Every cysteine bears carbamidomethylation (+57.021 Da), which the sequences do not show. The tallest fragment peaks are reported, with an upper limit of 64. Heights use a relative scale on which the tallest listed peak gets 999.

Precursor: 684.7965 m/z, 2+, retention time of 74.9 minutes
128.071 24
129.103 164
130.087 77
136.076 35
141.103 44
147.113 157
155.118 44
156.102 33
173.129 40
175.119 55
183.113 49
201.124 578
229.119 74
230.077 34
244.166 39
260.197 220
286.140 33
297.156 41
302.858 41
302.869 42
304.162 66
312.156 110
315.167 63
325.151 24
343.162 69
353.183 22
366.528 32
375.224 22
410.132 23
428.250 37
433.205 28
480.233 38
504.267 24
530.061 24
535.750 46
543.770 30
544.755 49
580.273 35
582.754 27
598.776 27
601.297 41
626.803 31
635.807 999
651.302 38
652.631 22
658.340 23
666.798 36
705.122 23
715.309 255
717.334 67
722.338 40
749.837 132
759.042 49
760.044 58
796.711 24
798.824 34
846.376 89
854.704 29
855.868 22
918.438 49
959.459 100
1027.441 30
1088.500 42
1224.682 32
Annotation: y1 (175.12), y2 (304.16), y3 (433.21), y4 (580.27), y5 (717.33), y6 (846.38), y7 (959.46), y7^2+ (480.23), y8 (1088.50), y8^2+ (544.76), y9^2+ (601.30), b3 (410.13), y8-18^2+ (535.75), b2-98 (183.11), b3-98 (312.16), p-98^2+ (635.81)
Shortlist:
  S[+79.9663]IELEHFEER (confidence 99%)
Calculated mass: 1367.5759 Da
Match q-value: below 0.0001
Organism: Homo sapiens

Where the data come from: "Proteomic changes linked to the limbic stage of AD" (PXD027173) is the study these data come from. The analysed material came from Homo sapiens. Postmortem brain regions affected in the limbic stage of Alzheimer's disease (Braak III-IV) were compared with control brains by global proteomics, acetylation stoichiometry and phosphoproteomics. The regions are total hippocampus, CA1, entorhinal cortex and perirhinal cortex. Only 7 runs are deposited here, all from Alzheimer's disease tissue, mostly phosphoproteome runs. Experimental condition: material: brain tissue, entorhinal cortex; clinical group: Alzheimer's disease (Braak stage III-IV); extract: Fe(III)-IMAC phosphopeptide enrichment. Cleavage enzyme: trypsin. Instrument = Q Exactive HF; fragmentation = HCD.